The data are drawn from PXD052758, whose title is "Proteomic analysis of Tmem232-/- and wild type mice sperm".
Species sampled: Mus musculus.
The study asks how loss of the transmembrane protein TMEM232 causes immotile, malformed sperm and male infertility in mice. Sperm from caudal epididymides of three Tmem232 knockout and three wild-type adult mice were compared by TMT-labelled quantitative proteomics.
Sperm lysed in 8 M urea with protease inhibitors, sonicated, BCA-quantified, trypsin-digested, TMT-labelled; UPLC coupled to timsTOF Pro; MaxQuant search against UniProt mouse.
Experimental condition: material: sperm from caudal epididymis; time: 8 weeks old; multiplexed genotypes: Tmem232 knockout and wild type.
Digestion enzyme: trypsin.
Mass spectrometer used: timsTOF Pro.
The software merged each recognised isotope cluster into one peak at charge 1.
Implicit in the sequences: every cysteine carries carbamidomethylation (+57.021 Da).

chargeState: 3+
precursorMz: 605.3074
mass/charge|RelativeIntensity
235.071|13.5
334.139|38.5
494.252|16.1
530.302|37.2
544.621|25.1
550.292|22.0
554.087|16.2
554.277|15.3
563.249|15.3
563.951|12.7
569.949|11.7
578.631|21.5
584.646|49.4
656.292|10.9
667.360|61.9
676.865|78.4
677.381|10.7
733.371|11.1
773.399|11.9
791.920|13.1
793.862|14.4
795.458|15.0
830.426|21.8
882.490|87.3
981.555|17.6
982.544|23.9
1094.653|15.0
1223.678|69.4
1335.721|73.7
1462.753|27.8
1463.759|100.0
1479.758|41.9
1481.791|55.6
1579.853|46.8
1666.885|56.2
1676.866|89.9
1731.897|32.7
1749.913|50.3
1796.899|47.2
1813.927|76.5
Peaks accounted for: 1463.759 [y12-NH3] | 882.490 [y7] | 676.865 [y11(2+)] | 1813.927 [precursor] | 1223.678 [y10] | 667.360 [y5] | 1666.885 [y14] | 1579.853 [y13] | 334.139 [b3] | 530.302 [y4] | 1462.753 [y12-H2O] | 981.555 [y8] | 1094.653 [y9] | 795.458 [y6] | 235.071 [b2]
Top candidate: M(+15.99)SVQEEIVSKHNQLR
ID confidence: confident
Modified residues: oxidation on M1
Chemical formula: C75H128N24O26S
Calculated mass: 1812.9152 Da
Intensity explained: 51%
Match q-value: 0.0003